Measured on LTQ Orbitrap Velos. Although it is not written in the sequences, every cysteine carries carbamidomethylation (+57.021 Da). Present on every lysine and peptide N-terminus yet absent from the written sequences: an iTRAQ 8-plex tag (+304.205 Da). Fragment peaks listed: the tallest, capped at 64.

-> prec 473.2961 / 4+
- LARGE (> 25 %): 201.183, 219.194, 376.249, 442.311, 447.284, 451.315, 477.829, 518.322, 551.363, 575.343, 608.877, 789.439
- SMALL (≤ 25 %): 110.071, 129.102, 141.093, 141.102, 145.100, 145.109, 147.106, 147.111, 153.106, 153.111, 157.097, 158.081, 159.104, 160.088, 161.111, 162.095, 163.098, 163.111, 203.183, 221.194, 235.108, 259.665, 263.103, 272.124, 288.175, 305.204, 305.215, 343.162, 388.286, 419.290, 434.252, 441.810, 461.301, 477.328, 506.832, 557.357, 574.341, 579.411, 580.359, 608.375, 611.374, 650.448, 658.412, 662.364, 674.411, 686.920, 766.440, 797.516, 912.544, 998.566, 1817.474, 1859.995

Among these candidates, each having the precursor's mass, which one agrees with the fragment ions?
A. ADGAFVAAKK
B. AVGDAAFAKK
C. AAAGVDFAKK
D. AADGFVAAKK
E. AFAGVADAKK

The peptide is AAAGVDFAKK (C). b and y ions matched to peaks: 4 for A, 6 for B, 13 for C, 5 for D and 4 for E.

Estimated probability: 0.99
Peaks accounted for: 451.315 [y(1)+]; 442.311 [y(2)++]; 477.829 [y(3)++]; 551.363 [y(4)++]; 608.877 [y(5)++]; 658.412 [y(6)++]; 686.920 [y(7)++]; 376.249 [b(1)+]; 447.284 [b(2)+]; 518.322 [b(3)+]; 575.343 [b(4)+]; 674.411 [b(5)+]; 789.439 [b(6)+]; 419.290 [a(2)+]; 129.102 [internal GV-CO]; 157.097 [internal GV]; 235.108 [internal DF-CO]; 263.103 [internal DF]; 272.124 [internal GVD]; 343.162 [internal AGVD]; 766.440 [internal DFAK]; 305.215 [whole tag]